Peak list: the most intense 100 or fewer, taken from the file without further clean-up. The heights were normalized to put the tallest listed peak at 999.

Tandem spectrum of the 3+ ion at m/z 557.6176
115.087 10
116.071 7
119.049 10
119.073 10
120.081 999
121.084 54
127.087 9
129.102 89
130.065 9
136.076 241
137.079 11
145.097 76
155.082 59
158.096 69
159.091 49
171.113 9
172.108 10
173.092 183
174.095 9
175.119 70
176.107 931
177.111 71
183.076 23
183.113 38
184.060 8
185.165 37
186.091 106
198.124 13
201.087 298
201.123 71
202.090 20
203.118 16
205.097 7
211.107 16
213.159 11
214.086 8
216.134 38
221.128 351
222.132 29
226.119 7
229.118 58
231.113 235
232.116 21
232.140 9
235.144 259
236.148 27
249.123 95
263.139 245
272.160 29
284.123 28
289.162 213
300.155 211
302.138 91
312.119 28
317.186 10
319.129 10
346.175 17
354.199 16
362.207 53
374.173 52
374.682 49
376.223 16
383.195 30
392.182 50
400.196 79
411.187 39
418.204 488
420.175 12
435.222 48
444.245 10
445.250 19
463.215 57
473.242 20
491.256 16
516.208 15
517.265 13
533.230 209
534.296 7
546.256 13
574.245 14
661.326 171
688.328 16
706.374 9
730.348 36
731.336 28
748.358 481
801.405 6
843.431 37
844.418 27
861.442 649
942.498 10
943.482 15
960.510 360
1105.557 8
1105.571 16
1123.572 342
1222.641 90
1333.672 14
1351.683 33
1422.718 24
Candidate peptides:
- FTAEVYVLSKDEGGR - 0.99
Modifications: none; Molecular formula: C74H115N19O25; Share of listed intensity explained: 79%; Backbone bonds with an ion: 13 of 14; Measured neutral mass: 1669.831 Da
Marked peaks:
- immonium F, 120.081
- immonium F isotope, 121.084
- immonium Y, 136.076
- immonium Y isotope, 137.079
- int TA-CO, 145.097
- int TA-H2O, 155.082
- int TA, 173.092
- int TA isotope, 174.095
- y1, 175.119
- int AE-H2O, 183.076
- int LS-H2O, 183.113
- int VL-CO, 185.165
- int SK-H2O, 198.124
- int AE, 201.087
- int LS, 201.123
- int AE isotope, 202.090
- int EV-H2O, 211.107
- int VL, 213.159
- int SK, 216.134
- a2, 221.128
- a2 isotope, 222.132
- int EV, 229.118
- b2-H2O, 231.113
- b2-H2O isotope, 232.116
- y2, 232.140
- int VY-CO, 235.144
- int VY-CO isotope, 236.148
- b2, 249.123
- int VY, 263.139
- y3, 289.162
- int AEV, 300.155
- int VYV, 362.207
- int EVY-H2O, 374.173
- y7^2, 374.682
- int YVL, 376.223
- int EVY, 392.182
- y4-H2O, 400.196
- y4, 418.204
- int LSKD, 444.245
- int AEVY, 463.215
- y5-NH3, 516.208
- y5, 533.230
- y6, 661.326
- y7-H2O, 730.348
- y7-NH3, 731.336
- y7, 748.358
- y8-H2O, 843.431
- y8-NH3, 844.418
- y8, 861.442
- y9-H2O, 942.498
- y9-NH3, 943.482
- y9, 960.510
- y10-H2O, 1105.571
- y10, 1123.572
- y11, 1222.641
- y12-H2O, 1333.672
- y12, 1351.683
- y13, 1422.718

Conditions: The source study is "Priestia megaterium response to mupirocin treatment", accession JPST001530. The sample was obtained from Priestia megaterium NBRC 15308 = ATCC 14581. Experimental condition: strain: NBRC 15308 (ATCC 14581). enzyme=trypsin. Acquisition was done on Q Exactive.